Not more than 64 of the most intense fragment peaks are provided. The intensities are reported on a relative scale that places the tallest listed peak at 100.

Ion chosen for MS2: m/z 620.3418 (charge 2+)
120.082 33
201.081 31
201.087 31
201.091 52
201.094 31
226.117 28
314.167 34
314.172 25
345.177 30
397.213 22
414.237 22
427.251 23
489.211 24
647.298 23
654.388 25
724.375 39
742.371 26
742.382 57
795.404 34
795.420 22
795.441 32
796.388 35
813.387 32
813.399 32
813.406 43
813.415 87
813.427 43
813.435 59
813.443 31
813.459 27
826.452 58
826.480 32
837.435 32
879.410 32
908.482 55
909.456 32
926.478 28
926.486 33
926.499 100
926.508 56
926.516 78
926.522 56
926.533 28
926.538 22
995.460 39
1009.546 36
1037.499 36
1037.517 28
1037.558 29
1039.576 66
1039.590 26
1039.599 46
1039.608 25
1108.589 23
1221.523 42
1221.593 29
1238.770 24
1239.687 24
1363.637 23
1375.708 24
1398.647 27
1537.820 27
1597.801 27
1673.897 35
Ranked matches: {"AEILARDGPNAL": 0.99}
PTMs: none
Molecular formula: C53H90N16O18
Theoretical neutral mass: 1238.6619 Da
Explained intensity: 28%
Bond coverage: 8 of 11
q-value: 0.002
Source protein: Sodium/potassium-transporting ATPase subunit alpha-1 (ATP1A1, P05023)
Precursor neutral mass: 1238.669 Da
Stretches of unproven order: A1-E2, D7-G8, P9-N10
Peak identities: 201.087 b_2; 314.172 b_3; 397.213 y_4-NH3; 414.237 y_4; 427.251 b_4; 654.388 b_6; 724.375 y_7-H2O; 742.382 y_7; 795.404 y_8-H2O; 796.388 y_8-NH3; 813.427 y_8; 826.452 b_8; 908.482 y_9-H2O; 926.508 y_9; 1009.546 a_10; 1037.517 b_10; 1039.590 y_10; 1108.589 b_11

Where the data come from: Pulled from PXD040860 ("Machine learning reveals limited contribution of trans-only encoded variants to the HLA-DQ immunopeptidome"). Sample species: Homo sapiens. Sample conditions: run type: fraction series; strain: IHW09084; material: HLA-homozygous B lymphoblastoid cells; medium: RPMI with 15% fetal bovine serum and sodium pyruvate; extract: HLA-DQ-bound peptides (SPVL3 antibody affinity eluate); fraction: RP-HPLC fraction 20. These are peptides measured without any protease digest. Mass spectrometer: TripleTOF 5600.